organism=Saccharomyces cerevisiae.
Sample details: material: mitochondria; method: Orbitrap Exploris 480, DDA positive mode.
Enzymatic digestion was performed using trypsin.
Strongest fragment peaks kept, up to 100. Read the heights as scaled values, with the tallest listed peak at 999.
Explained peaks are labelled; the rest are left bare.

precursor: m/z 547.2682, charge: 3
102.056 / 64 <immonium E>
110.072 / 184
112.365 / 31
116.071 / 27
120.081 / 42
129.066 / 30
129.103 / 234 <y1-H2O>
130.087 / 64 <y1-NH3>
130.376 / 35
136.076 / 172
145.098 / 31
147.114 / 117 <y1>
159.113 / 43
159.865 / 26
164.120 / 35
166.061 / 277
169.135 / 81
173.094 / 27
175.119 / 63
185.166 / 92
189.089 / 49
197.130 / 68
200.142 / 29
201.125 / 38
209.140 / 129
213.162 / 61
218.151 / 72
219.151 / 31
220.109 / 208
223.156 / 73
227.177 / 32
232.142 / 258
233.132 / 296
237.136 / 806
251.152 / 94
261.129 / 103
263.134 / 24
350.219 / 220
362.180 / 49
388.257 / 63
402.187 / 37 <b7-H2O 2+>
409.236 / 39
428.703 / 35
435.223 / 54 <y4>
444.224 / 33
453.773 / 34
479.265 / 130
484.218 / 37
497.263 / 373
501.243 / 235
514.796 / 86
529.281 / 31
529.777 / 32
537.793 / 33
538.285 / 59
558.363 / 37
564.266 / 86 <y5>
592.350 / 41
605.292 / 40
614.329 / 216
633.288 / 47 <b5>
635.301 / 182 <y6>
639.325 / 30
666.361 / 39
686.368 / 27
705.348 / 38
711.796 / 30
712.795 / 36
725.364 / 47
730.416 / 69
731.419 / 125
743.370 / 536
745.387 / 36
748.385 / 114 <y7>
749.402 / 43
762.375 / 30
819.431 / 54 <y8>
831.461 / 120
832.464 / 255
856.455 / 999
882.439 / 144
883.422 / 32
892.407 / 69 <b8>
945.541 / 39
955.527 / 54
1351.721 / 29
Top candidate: KM[+15.9949]DEISTALAENSSK
Certainty: 90%
Mass error: +3.5 ppm | Cleavages seen: 7 of 14 | Order not fixed by the main ion series: K1-I5, S6-T7, N12-S14